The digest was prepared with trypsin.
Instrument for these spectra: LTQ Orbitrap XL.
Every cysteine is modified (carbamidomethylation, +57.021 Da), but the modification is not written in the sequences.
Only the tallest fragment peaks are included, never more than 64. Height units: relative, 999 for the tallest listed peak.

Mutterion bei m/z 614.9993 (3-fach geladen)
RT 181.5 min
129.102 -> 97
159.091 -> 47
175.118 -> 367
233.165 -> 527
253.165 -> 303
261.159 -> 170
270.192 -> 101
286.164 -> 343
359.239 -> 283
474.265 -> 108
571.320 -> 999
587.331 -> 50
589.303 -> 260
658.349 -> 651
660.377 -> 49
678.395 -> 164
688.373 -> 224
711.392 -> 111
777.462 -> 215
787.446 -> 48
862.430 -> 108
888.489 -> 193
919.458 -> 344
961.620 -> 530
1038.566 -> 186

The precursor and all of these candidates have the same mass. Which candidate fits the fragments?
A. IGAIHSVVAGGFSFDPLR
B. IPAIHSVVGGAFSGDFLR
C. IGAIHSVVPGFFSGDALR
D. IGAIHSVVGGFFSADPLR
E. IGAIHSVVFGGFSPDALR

E.

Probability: 0.99
Fragment annotation:
175.12,y1
270.19,y2-H2O
286.16,y5++
359.24,y3
474.27,y4
571.32,y5
658.35,y6
660.38,b7-H2O
678.40,b7
777.46,b8
862.43,y8
919.46,y9
1038.57,b11